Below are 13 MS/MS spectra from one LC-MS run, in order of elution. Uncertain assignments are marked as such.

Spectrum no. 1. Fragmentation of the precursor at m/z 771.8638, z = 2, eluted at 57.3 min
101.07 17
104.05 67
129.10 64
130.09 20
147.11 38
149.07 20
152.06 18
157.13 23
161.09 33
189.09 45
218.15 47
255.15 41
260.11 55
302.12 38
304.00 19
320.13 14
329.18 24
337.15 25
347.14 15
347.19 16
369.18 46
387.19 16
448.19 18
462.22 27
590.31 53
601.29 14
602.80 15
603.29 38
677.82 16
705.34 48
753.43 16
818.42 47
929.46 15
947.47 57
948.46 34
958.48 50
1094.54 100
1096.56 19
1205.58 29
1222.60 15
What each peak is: 1094.54 is y9, 104.05 is imm. M, 129.10 is y1-H2O, 947.47 is y8, 260.11 is internal MQ, 590.31 is y5, 705.34 is y6, 818.42 is y7, 218.15 is y2, 189.09 is b2, 147.11 is y1, 302.12 is b3-H2O, 603.29 is y10-NH3²⁺, 161.09 is a2, 462.22 is y4, 329.18 is y3-H2O, 130.09 is y1-NH3, 448.19 is b4, 101.07 is imm. Q, 347.19 is y3, 929.46 is y8-H2O, 1222.60 is y10, 347.14 is internal SMQ, 602.80 is y10-H2O²⁺, 320.13 is b3
Leading candidate: TSMQFELDKDEAK with an M+1 precursor
Confidence: almost certain, 99%
Molecular formula: C65H104N16O25S
Bonds covered: 11 of 12
Protein match: Flagellar protein FliL (fliL, A0AAI8MMR6)
Neutral mass: 1541.713 Da (M+1 peak)

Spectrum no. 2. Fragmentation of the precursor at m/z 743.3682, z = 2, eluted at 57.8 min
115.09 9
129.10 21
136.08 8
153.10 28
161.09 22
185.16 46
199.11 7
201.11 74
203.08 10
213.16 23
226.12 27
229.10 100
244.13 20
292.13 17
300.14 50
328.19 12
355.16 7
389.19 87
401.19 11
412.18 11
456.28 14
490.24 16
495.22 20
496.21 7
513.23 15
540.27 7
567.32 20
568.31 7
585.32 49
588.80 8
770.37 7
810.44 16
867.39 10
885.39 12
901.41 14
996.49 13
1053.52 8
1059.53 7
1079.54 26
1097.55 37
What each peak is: 229.10 is internal PM, 389.19 is y4, 201.11 is internal PM-CO, 300.14 is internal PMA, 585.32 is b5, 185.16 is a2, 1097.55 is b10, 226.12 is internal PQ, 1079.54 is b10-H2O, 213.16 is b2, 161.09 is y2, 567.32 is b5-H2O, 244.13 is internal DK, 292.13 is y3, 490.24 is y5, 810.44 is b7, 513.23 is internal PQN[Deamidated]AT, 456.28 is b4, 901.41 is y9, 996.49 is b9, 328.19 is b3, 412.18 is internal PQN[Deamidated]A, 401.19 is internal ATPM, 203.08 is internal MA, 588.80 is b11-H2O²⁺, 199.11 is internal TP, 540.27 is b10-H2O²⁺, 355.16 is internal EPQ
Leading candidate: VLDKEPQN[Deamidated]ATPMAA
Confidence: highly likely, 95%
Molecular formula: C63H104N16O23S
Bonds covered: 9 of 13
Protein match: cytochrome-c oxidase (fixN, A0AAI8MQD0)
Neutral mass: 1484.722 Da

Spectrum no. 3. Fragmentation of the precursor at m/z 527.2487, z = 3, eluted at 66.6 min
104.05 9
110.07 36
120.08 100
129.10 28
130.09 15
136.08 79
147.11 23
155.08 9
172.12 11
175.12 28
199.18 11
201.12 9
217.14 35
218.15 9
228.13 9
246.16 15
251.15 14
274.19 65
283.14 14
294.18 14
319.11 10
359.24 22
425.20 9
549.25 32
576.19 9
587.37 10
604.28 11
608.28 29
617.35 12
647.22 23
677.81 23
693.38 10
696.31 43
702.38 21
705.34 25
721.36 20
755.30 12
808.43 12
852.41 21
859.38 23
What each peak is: 120.08 is imm. F, 136.08 is imm. Y, 274.19 is y2, 696.31 is y5, 110.07 is imm. H, 549.25 is y4, 608.28 is b6, 175.12 is y1, 859.38 is y6, 721.36 is b7
Leading candidate: LAHNN[Deamidated]GIYFC[Carbamidomethyl]DVR
Confidence: more likely than not, 75%
Runners-up: LAHN[Deamidated]NGIYFC[Carbamidomethyl]DVR (less likely, 15%)
The doubt is over which residue is modified.
Neutral mass: 1578.724 Da

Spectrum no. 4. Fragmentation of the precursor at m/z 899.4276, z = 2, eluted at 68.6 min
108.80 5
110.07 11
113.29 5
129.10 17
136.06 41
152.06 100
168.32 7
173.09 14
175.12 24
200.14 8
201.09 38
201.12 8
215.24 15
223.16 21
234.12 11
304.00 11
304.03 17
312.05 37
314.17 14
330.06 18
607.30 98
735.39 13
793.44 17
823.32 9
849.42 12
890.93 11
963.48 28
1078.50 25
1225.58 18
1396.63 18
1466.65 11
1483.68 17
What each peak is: 607.30 is y5, 201.09 is b2, 963.48 is y8, 1078.50 is y9, 175.12 is y1, 1225.58 is y10, 1396.63 is y12, 1483.68 is y13, 314.17 is b3, 173.09 is a2, 735.39 is y6, 1466.65 is y13-NH3, 201.12 is internal LS
Leading candidate: AELSGNFDNNKPMGFR with an M+1 precursor
Confidence: almost certain, 99%
Molecular formula: C77H117N23O25S
Bonds covered: 9 of 15
Protein match: AAA family ATPase (HCBAA847_1706, A0AAI8QGR6)
Neutral mass: 1796.841 Da (M+1 peak)

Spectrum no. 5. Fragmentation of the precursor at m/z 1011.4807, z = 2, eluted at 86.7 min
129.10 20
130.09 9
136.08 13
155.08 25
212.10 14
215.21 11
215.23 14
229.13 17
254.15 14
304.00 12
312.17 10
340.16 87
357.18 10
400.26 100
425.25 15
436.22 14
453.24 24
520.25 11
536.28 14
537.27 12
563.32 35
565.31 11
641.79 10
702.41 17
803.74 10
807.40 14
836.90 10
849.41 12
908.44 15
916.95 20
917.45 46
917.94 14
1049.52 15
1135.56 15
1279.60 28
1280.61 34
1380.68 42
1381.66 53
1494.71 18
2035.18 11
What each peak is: 400.26 is y4, 340.16 is internal PGGQ, 1381.66 is y13, 917.45 is y18²⁺, 563.32 is y5, 1280.61 is y12, 155.08 is internal PG, 129.10 is y1-H2O, 908.44 is y18-H2O²⁺, 1049.52 is y9, 254.15 is internal PGV, 212.10 is internal PGG, 807.40 is y7, 136.08 is imm. Y, 130.09 is y1-NH3
Leading candidate: GMPGGQITGSSEIEN[Deamidated]YPGVK
Confidence: highly likely, 90%
Molecular formula: C86H136N22O32S
Bonds covered: 7 of 19
Protein match: Thioredoxin reductase (trxB_1, A0AAI8MK11)
Neutral mass: 2020.947 Da

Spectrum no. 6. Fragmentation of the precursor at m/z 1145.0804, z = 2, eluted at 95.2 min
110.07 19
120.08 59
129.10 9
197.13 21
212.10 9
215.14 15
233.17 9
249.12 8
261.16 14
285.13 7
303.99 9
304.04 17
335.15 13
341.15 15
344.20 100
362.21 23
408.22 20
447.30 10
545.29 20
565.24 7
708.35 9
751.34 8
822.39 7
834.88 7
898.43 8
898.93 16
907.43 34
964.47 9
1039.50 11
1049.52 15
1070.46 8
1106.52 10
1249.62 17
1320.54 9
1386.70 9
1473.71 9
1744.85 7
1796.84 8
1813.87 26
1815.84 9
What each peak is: 344.20 is b3-H2O, 120.08 is imm. F, 907.43 is y15²⁺, 1813.87 is y15, 362.21 is b3, 197.13 is b2-H2O, 408.22 is y3, 545.29 is y4, 110.07 is imm. H, 1249.62 is y10, 898.93 is y15-NH3²⁺, 1049.52 is y8, 341.15 is internal PNE, 215.14 is b2, 261.16 is y2, 1039.50 is b9, 1473.71 is y12, 129.10 is y1-H2O, 1386.70 is y11, 212.10 is internal PN, 708.35 is y5, 249.12 is internal TF, 898.43 is y15-H2O²⁺, 1796.84 is y15-NH3, 285.13 is internal HF, 565.24 is internal PNESH, 822.39 is y6
Leading candidate: LTFLPNESHSLNLNYHFNK with an M+1 precursor
Confidence: almost certain, 99%
Molecular formula: C105H154N28O30
Bonds covered: 12 of 18
Protein match: TonB-dependent receptor (HCBAA847_1016, A0AAI8MMY8)
Neutral mass: 2288.146 Da (M+1 peak)

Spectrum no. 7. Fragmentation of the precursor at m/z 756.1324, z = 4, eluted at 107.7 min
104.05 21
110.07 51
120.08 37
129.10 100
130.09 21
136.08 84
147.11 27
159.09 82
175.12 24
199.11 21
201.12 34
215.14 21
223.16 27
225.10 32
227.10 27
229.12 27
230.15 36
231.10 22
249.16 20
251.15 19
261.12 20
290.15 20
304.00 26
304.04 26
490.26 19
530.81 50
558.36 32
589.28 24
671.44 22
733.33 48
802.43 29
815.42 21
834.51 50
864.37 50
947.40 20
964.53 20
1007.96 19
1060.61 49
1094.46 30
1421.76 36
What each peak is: 129.10 is y1-H2O, 136.08 is imm. Y, 864.37 is b8, 530.81 is y9²⁺, 834.51 is y7, 1060.61 is y9, 733.33 is b7, 230.15 is y4²⁺, 1421.76 is y12, 201.12 is internal VE-CO, 558.36 is y5, 1094.46 is b10, 147.11 is y1, 227.10 is internal PE, 229.12 is internal VE, 589.28 is b5, 231.10 is internal TE, 671.44 is y6, 130.09 is y1-NH3, 104.05 is imm. M, 215.14 is internal IT, 199.11 is internal TP, 261.12 is internal PY, 947.40 is b9-H2O, 490.26 is internal TKPY
Leading candidate: M[Oxidation]RGVESGMTEYITKPYTPEYLVNVVK with an M+1 precursor
Confidence: highly likely, 90%
Molecular formula: C135H214N32O42S2
Bonds covered: 11 of 25
Protein match: histidine kinase (cheA, A0AAI8QHY6)
Neutral mass: 3020.500 Da (M+1 peak)

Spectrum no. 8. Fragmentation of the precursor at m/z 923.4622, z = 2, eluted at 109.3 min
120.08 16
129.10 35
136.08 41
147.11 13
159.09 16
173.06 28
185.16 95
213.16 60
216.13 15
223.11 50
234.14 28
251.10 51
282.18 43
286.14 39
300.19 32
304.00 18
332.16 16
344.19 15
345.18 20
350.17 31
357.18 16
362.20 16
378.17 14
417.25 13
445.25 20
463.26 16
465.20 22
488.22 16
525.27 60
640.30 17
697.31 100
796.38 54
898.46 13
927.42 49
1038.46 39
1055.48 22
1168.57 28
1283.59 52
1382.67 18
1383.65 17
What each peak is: 697.31 is y6, 185.16 is a2, 525.27 is y4, 213.16 is b2, 796.38 is y7, 1283.59 is y11, 251.10 is internal SY, 223.11 is internal SY-CO, 927.42 is y8, 282.18 is b3-H2O, 136.08 is imm. Y, 1038.46 is y9-NH3, 129.10 is y1-H2O, 300.19 is b3, 350.17 is internal VSY, 234.14 is y2, 173.06 is internal GD, 1168.57 is y10, 1055.48 is y9, 465.20 is internal SYVD, 445.25 is b4-H2O, 345.18 is y3-NH3, 1382.67 is y12, 640.30 is y5, 332.16 is internal VSY-H2O, 357.18 is internal DLQ, 463.26 is b4, 488.22 is internal DLQM, 362.20 is y3, 344.19 is y3-H2O, 216.13 is y2-H2O, 378.17 is internal YVD, 147.11 is y1
Leading candidate: LVSYVDLQMVGDYQSK with an M+1 precursor
Confidence: almost certain, 99%
Molecular formula: C82H129N19O27S
Bonds covered: 14 of 15
Neutral mass: 1844.910 Da (M+1 peak)

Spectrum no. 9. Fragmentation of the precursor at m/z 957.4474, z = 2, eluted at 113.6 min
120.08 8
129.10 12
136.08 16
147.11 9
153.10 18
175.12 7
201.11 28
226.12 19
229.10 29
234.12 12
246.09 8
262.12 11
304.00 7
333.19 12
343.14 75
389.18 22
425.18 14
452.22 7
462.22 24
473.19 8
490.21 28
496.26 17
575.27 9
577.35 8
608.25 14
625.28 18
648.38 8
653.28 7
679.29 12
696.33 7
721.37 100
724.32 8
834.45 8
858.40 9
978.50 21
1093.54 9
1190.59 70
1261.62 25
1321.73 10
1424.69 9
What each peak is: 721.37 is y5, 343.14 is b3, 1190.59 is y10, 229.10 is b2, 490.21 is b4, 201.11 is a2, 1261.62 is y11, 462.22 is a4, 389.18 is internal PQY, 978.50 is y8, 226.12 is internal PQ, 625.28 is a5, 496.26 is y3, 136.08 is imm. Y, 425.18 is internal NFY, 234.12 is internal NF-CO, 333.19 is y2, 129.10 is y1-H2O, 262.12 is internal NF, 1093.54 is y9, 575.27 is internal PQYW, 1424.69 is y12, 147.11 is y1, 120.08 is imm. F, 246.09 is internal MN, 834.45 is y6, 473.19 is b4-NH3, 724.32 is b6, 653.28 is b5
Leading candidate: PMNFYAPDGSLPQYWK
Confidence: almost certain, 99%
Molecular formula: C91H124N20O24S
Bonds covered: 12 of 15
Neutral mass: 1912.880 Da

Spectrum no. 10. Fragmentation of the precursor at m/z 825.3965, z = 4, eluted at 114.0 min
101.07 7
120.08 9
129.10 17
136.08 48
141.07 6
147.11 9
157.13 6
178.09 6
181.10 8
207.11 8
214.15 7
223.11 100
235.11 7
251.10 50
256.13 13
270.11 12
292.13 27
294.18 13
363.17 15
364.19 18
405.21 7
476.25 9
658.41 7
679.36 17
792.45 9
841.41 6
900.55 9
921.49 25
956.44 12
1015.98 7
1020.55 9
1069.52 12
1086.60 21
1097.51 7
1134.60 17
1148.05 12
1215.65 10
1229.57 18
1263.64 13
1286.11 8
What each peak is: 223.11 is a2, 251.10 is b2, 136.08 is imm. Y, 292.13 is internal YQ, 364.19 is b3, 1229.57 is y21²⁺, 129.10 is y1-H2O, 363.17 is internal AYQ, 294.18 is y2, 1148.05 is y20²⁺, 1069.52 is y9, 956.44 is y8, 120.08 is imm. F, 147.11 is y1, 476.25 is internal LAYQ, 207.11 is internal AY-CO, 1286.11 is y22²⁺, 405.21 is internal YQI, 1015.98 is y18²⁺, 101.07 is imm. Q, 1097.51 is y19²⁺, 235.11 is internal AY, 841.41 is y7
Leading candidate: SYLAYQIYTYSDKDSAETKLDEMTSVFK with an M+2 precursor
Confidence: highly likely, 90%
Molecular formula: C148H222N32O51S
Bonds covered: 12 of 27
Protein match: DUF262 domain-containing protein (HCBAA847_0288, A0AAI8ML04)
Neutral mass: 3297.557 Da (M+2 peak)

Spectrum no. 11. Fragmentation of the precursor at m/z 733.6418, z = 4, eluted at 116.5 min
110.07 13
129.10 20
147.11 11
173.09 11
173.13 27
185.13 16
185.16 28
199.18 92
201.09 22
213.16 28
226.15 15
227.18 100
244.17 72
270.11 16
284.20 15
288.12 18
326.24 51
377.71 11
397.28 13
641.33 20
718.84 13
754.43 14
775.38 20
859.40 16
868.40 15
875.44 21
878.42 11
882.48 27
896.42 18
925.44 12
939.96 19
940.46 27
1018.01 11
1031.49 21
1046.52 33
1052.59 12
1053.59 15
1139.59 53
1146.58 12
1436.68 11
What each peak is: 227.18 is b2, 199.18 is a2, 244.17 is y2, 1139.59 is y11, 326.24 is b3, 1046.52 is y20²⁺, 185.16 is internal IV-CO, 213.16 is internal IV, 940.46 is y17²⁺ 13C, 201.09 is internal AE, 875.44 is y16²⁺, 775.38 is y14²⁺, 129.10 is y1-H2O, 939.96 is y17²⁺, 288.12 is internal AES, 185.13 is internal LA, 270.11 is internal AES-H2O, 226.15 is y2-H2O, 284.20 is internal VLA, 718.84 is y13²⁺, 397.28 is internal IVLA, 110.07 is imm. H, 1146.58 is y22²⁺, 173.09 is internal AE-CO, 147.11 is y1, 1436.68 is y13, 1018.01 is y19²⁺
Leading candidate: IIVLAESLGGVESLLC[Carbamidomethyl]HPASMTHASIPK with an M+1 precursor
Confidence: highly likely, 90%
Molecular formula: C129H216N34O39S2
Bonds covered: 12 of 27
Protein match: Cystathionine beta-lyase (metC, A0AAI8MLY3)
Neutral mass: 2930.538 Da (M+1 peak)

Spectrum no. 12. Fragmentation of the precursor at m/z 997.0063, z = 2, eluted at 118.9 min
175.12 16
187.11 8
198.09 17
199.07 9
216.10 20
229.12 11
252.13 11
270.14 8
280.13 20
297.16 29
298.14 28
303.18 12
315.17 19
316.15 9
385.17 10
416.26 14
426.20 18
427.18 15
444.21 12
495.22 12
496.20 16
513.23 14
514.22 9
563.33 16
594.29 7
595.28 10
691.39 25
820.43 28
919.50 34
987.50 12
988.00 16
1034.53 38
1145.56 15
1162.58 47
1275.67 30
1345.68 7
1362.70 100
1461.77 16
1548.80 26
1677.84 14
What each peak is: 1362.70 is y11, 1162.58 is y9, 1034.53 is y8, 919.50 is y7, 1275.67 is y10, 297.16 is b3-H2O, 820.43 is y6, 298.14 is b3-NH3, 1548.80 is y13, 691.39 is y5, 216.10 is b2, 315.17 is b3, 426.20 is b4-H2O, 198.09 is b2-H2O, 1461.77 is y12, 175.12 is y1, 988.00 is prec-NH3²⁺, 563.33 is y4, 427.18 is b4-NH3, 1145.56 is y9-NH3, 1677.84 is y14, 513.23 is b5-H2O, 416.26 is y3, 303.18 is y2, 444.21 is b4, 987.50 is prec-H2O²⁺, 229.12 is internal VE, 316.15 is internal SVE, 199.07 is b2-NH3, 514.22 is b5-NH3, 187.11 is internal SV, 1345.68 is y11-NH3
Leading candidate: QSVESVSLQDVEQFLQR with an M+1 precursor
Confidence: almost certain, 99%
Molecular formula: C85H138N24O31
Bonds covered: 15 of 16
Neutral mass: 1991.998 Da (M+1 peak)

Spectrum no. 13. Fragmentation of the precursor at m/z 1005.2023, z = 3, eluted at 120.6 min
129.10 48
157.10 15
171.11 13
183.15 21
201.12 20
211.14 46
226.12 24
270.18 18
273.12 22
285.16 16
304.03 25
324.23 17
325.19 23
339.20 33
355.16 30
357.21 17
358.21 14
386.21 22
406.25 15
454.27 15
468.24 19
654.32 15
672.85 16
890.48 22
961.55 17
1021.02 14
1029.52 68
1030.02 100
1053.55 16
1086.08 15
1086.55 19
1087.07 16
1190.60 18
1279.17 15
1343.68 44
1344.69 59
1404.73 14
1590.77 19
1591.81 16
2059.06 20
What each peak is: 1030.02 is y18²⁺ 13C, 1029.52 is y18²⁺, 129.10 is a2, 339.20 is b4-H2O, 355.16 is internal PQE, 273.12 is internal TGN, 890.48 is y8, 386.21 is internal TGNL, 468.24 is internal LPQE, 1590.77 is y14, 1190.60 is y10, 270.18 is b3, 324.23 is internal LLP, 357.21 is b4, 285.16 is internal GNL, 1053.55 is y9, 157.10 is b2, 406.25 is y3, 1086.08 is y19²⁺, 654.32 is internal PQEIAD, 1404.73 is y12, 1021.02 is y18-NH3²⁺
Leading candidate: GVISVTGNLLPQEIADLTHYALQGDMKK with an M+2 precursor
Confidence: more likely than not, 80%
Runners-up: GVISVTGN[Deamidated]LLPQEIADLTHYALQGDMKK with an M+1 precursor (less likely, 5%)
The 1 Da shift has two readings: isotope or deamidation.
Protein match: 4-hydroxy-tetrahydrodipicolinate synthase (dapA, A0AAI8MMT4)
Neutral mass: 3012.585 Da (M+2 peak)

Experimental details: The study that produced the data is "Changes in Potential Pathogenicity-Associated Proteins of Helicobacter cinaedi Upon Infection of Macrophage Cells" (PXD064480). The sample was sourced from Helicobacter cinaedi CCUG 18818 = ATCC BAA-847. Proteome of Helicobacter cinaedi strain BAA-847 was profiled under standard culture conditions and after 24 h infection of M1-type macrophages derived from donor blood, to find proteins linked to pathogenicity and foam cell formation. Digested with trypsin. Acquisition instrument: Q Exactive HF.